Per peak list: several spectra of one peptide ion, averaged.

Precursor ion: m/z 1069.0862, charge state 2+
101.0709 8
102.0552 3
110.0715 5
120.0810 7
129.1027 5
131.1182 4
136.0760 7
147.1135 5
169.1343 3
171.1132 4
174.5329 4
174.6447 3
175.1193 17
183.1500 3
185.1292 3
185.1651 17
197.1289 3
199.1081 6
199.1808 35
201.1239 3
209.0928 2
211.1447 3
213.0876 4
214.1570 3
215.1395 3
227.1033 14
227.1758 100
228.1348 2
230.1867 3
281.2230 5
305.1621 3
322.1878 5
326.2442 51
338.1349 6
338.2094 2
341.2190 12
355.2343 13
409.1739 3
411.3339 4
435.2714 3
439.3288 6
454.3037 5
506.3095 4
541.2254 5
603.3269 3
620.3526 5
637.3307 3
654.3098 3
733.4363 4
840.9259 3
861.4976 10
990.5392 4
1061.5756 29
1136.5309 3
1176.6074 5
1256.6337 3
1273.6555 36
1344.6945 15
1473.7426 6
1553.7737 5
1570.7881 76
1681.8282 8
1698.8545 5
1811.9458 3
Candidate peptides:
1) LLVLQPEAPDAEQLNAIFR	confident, 99%
Calculated monoisotopic mass: 2136.1579 Da
Explained intensity: 83%
Backbone bonds with an ion: 17 of 18
Protein: Chemotaxis protein CheA (cheA, P07363)
Location: 27-45
Species: Escherichia coli
Residues whose order the peaks leave open: none
Peak identities:
101.0709 immonium Q
102.0552 immonium E
120.0810 immonium F
175.1193 y1
185.1292 int AI
199.1081 int PE-CO
199.1808 a2
209.0928 int PE-H2O
213.0876 int PD
227.1033 int PE
227.1758 b2
228.1348 int LN
305.1621 y2-NH3
322.1878 y2
326.2442 b3
341.2190 int VLQ
411.3339 a4
435.2714 y3
439.3288 b4
454.3037 int LVLQ
506.3095 y4
541.2254 int PDAEQ
603.3269 y5-NH3
620.3526 y5
637.3307 y11++
654.3098 int PDAEQL
733.4363 y6
840.9259 y15-H2O++
861.4976 y7
990.5392 y8
1061.5756 y9
1176.6074 y10
1256.6337 y11-NH3
1273.6555 y11
1344.6945 y12
1473.7426 y13
1553.7737 y14-NH3
1570.7881 y14
1681.8282 y15-NH3
1698.8545 y15
1811.9458 y16

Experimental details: The specimen is from Escherichia coli. Note that fragmentation was by HCD.